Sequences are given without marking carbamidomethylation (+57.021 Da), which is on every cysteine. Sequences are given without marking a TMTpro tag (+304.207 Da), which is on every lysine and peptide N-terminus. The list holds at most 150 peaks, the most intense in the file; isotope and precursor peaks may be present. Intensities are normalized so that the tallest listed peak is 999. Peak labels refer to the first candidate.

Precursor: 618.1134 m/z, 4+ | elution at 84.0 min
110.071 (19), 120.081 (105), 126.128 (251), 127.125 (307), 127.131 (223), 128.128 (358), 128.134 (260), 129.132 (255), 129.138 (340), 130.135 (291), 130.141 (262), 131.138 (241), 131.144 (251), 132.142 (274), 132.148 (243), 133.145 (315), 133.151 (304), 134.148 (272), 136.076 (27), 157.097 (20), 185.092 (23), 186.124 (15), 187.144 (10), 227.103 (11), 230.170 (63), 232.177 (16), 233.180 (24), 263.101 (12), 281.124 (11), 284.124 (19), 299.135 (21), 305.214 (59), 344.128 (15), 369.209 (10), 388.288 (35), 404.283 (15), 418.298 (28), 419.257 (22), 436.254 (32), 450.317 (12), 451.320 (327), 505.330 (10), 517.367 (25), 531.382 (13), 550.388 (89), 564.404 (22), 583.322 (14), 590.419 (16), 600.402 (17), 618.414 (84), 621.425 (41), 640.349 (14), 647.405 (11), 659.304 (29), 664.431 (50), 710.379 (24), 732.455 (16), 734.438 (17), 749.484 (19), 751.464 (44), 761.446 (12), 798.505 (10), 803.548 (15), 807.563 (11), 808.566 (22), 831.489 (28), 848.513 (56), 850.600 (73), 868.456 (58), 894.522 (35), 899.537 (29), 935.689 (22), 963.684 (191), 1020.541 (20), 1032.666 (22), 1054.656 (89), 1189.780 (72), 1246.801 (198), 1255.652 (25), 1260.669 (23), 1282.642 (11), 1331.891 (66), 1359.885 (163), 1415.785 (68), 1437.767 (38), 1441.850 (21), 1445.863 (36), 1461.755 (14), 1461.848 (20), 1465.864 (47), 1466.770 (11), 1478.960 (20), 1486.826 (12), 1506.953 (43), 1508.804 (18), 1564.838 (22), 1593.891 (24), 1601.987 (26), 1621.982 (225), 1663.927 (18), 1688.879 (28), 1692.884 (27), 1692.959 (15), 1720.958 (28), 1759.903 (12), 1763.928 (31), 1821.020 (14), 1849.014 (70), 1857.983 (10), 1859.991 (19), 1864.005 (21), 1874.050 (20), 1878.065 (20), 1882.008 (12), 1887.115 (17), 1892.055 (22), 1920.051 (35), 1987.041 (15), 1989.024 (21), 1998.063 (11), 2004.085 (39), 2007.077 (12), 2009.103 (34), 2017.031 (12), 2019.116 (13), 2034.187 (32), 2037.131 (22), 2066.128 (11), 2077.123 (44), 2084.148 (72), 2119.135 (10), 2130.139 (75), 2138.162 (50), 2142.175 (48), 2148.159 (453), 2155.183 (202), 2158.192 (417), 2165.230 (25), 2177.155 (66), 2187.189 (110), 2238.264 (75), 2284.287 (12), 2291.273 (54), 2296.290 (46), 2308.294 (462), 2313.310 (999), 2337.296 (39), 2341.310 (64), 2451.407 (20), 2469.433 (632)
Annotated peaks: y1 +K 451.320 | y2 +V 550.388 | y3 +A 621.425 | y4 +Q 749.484 | y7 +AIV 1032.666 | y9 +KD(na) 1601.987 | y12 +GID 1887.115 | y13 +F 2034.187 | b1 +M 436.254 | b2 +F 583.322 | b3 +G 640.349 | b5 +ID 868.456 | b7 +KD(na) 1437.767 | b8 +A 1508.804 | b10 +IV 1720.958 | b11 +Q 1849.014 | b12 +A 1920.051 | b13 +V 2019.116 | y4-NH3 732.455 | b7-H2O 2+ 710.379 | a10 1692.959 | a11 1821.020 | a12 1892.055 | p 2469.433 | imm(F) 120.081 | cleaved tag 305.214 | reporter ion 126.128 | reporter ion 127.125 | reporter ion 127.131 | reporter ion 128.128 | reporter ion 128.134 | reporter ion 129.132 | reporter ion 129.138 | reporter ion 130.135 | reporter ion 130.141 | reporter ion 131.138 | reporter ion 131.144 | reporter ion 132.142 | reporter ion 132.148 | reporter ion 133.145 | reporter ion 133.151 | reporter ion 134.148
Candidate peptides: {"MFGIDKDAIVQAVK with a sodium ion in place of a proton (+21.982 Da); the site is not settled": "40%", "another sequence or form": "60%"}

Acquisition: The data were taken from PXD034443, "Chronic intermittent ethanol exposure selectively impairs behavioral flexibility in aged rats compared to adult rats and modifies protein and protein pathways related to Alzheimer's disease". The material is from Rattus norvegicus. Digest: trypsin. Acquired on Q Exactive HF.